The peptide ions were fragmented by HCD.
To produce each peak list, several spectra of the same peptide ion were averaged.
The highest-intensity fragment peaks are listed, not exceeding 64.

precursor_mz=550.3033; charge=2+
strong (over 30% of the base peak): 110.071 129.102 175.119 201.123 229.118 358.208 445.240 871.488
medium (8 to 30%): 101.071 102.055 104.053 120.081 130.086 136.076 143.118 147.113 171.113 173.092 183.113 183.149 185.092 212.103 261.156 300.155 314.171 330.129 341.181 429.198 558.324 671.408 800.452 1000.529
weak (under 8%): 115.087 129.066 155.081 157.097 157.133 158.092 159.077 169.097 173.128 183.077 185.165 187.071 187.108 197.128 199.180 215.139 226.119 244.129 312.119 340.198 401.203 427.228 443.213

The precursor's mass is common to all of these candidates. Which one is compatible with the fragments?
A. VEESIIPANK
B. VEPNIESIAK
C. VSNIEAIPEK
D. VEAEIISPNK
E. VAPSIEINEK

Answer: D
The b and y ion matches total 5 for A, 4 for B, 3 for C, 12 for D and 3 for E.

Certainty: confident
Peak assignments:
mz,ion
102.055,imm(E)
129.102,y1-H2O
130.086,y1-NH3
147.113,y1
157.097,int(SP-CO)
185.092,int(SP)
201.123,a2
212.103,int(PN)
229.118,b2
244.129,y2-NH3
261.156,y2
300.155,b3
312.119,int(EAE-H2O)
314.171,int(AEI)
330.129,int(EAE)
340.198,y3-H2O
341.181,y3-NH3
358.208,y3
401.203,a4
427.228,y4-H2O
429.198,b4
443.213,int(EAEI)
445.240,y4
558.324,y5
671.408,y6
800.452,y7
871.488,y8
1000.529,y9